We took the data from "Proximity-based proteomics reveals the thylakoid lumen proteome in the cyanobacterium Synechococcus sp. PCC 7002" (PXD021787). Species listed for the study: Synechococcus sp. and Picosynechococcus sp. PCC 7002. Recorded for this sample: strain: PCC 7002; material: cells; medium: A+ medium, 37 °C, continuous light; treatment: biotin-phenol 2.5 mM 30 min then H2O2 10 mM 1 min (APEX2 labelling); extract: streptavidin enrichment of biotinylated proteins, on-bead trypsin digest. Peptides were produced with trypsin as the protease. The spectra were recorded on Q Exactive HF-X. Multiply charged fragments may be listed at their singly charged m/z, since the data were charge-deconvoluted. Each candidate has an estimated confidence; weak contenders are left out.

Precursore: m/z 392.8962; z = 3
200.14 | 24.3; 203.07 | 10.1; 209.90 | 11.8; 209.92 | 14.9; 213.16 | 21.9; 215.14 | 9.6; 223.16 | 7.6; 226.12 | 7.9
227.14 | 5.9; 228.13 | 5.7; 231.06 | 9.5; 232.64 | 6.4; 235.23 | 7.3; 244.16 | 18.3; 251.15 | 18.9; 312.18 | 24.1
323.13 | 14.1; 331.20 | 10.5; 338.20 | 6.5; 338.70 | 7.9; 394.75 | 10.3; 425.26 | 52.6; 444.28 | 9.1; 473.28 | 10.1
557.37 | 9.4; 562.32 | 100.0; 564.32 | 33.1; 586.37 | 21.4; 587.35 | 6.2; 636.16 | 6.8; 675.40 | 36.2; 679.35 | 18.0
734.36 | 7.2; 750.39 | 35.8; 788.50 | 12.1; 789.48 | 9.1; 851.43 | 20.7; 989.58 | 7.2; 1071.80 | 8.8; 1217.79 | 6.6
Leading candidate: LVITADGGFRK (firm)
Modifications: none | Chemical formula: C53H89N15O15 | Calculated monoisotopic mass: 1175.6663 Da | Precursor error: +0.4 ppm | Bond coverage: 5 of 10 | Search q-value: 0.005 | Protein: Acetyl-coenzyme A synthetase (acs, A0A2P7EHC7) | Residues: 190-200
Fragment assignments:
- y5, 564.32
- y6, 679.35
- y7, 750.39
- y8, 851.43
- b2, 213.16